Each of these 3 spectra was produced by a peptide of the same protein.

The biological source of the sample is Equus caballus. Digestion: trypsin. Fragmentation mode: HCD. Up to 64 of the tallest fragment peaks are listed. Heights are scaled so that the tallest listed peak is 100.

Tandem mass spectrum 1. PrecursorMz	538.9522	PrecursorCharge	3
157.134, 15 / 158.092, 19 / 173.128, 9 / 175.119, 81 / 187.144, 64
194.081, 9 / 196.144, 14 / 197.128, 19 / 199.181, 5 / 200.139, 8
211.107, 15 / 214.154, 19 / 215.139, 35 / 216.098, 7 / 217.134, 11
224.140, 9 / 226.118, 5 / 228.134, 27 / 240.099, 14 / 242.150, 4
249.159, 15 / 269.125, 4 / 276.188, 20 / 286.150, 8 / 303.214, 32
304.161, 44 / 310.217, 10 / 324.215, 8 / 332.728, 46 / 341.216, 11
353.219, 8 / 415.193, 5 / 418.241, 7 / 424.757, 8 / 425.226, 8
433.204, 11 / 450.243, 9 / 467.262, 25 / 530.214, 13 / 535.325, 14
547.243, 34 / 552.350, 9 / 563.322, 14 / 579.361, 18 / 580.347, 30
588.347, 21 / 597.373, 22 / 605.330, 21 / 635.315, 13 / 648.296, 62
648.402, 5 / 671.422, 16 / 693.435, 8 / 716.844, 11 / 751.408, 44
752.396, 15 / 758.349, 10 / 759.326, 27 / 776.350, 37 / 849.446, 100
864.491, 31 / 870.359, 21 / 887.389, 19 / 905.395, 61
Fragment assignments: y1 +R 175.119, y2 +E 304.161, y3 +E 433.204, y4 +N 547.243, y5 +T 648.296, y6 +Q 776.350, y7 +E 905.395, b2 +QI 242.150, b5 +KNL 597.373, y1-NH3 158.092, y2-H2O 286.150, y3-H2O 415.193, y4-NH3 530.214, y6-H2O 758.349, y6-NH3 759.326, y7-H2O 887.389, b2-H2O 224.140, b3-NH3 353.219, b4-NH3 467.262, b5-H2O 579.361, b5-NH3 580.347, b6-NH3 693.435, a2 214.154, internal NL-CO 200.139, internal TN 216.098, internal NL 228.134, internal NLI 341.216
Peptide candidates:
1. QIKNLIEQTNEER (prob. 99%)

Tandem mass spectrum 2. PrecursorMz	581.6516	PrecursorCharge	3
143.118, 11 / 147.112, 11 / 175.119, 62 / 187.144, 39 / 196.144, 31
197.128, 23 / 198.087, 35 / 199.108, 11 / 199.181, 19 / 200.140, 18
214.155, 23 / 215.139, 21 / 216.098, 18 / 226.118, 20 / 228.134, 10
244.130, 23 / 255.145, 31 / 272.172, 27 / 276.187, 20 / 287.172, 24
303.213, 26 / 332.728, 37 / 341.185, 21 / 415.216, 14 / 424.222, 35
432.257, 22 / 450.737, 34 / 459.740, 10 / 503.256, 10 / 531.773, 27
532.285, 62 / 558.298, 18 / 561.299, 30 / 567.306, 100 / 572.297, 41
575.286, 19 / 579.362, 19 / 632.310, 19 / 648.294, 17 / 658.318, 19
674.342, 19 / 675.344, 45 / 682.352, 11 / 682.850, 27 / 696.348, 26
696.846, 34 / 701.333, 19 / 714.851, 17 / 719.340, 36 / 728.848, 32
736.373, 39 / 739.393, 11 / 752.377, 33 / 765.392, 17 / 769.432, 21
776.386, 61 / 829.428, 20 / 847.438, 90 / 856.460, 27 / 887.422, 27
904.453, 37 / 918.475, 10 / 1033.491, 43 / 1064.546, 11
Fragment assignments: y1 +K 147.112, y2 +R 303.213, y3 +E 432.257, y4 +E 561.299, y5 +N 675.344, y6 +T 776.386, y7 +Q 904.453, y8 +E 1033.491, y5-NH3 658.318, y7-NH3 887.422, b5-H2O 579.362, a2 214.155
Peptide candidates:
1. QIKNLIEQTNEERK (prob. 99%)

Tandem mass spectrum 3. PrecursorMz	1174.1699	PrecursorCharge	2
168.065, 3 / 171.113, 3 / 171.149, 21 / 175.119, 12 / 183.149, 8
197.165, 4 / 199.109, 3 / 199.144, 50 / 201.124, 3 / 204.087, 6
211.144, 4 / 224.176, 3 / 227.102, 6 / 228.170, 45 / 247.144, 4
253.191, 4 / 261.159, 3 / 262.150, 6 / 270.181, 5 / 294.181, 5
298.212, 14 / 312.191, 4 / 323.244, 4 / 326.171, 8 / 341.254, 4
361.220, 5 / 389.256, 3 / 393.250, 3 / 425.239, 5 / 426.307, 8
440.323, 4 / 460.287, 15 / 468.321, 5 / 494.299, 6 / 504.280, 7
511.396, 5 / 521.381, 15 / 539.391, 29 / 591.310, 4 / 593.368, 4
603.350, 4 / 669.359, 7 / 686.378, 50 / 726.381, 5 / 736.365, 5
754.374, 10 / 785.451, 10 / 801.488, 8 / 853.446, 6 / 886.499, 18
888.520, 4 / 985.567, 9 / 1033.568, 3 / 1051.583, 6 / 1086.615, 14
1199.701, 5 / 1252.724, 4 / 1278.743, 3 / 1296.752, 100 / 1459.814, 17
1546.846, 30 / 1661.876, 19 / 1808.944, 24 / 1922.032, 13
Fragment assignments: y1 +R 175.119, y2 +S 262.150, y3 +V 361.220, y4 +V 460.287, y6 +PE 686.378, y7 +V 785.451, y8 +T 886.499, y9 +V 985.567, y10 +T 1086.615, y11 +I 1199.701, y12 +P 1296.752, y13 +Y 1459.814, y14 +S 1546.846, y15 +D 1661.876, y16 +F 1808.944, y17 +L 1922.032, b2 +VV 199.144, b3 +V 298.212, b4 +K 426.307, b5 +L 539.391, b7 +FD 801.488, b8 +S 888.520, b9 +Y 1051.583, y6-NH3 669.359, y12-H2O 1278.743, b5-H2O 521.381, b9-H2O 1033.568, a2 171.149, a5 511.396, internal PI-CO 183.149, internal PE-CO 199.109, internal TV 201.124, internal PI 211.144, internal PE 227.102, internal VK 228.170, internal LF 261.159, internal PIT-H2O 294.181, internal PIT 312.191, internal VPE 326.171, internal VKL 341.254, internal KLF 389.256, internal VPEV 425.239, internal VVKL 440.323, internal KLFD 504.280
Peptide candidates:
1. VVVKLFDSYPITVTVPEVVSR (prob. 99%)

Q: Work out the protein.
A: Clusterin (CLU, Q29482).

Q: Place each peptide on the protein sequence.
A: QIKNLIEQTNEER (54-66), QIKNLIEQTNEERK (54-67), VVVKLFDSYPITVTVPEVVSR (405-425).

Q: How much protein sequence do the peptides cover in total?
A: Residue count: 35 covered of 449 total (8%).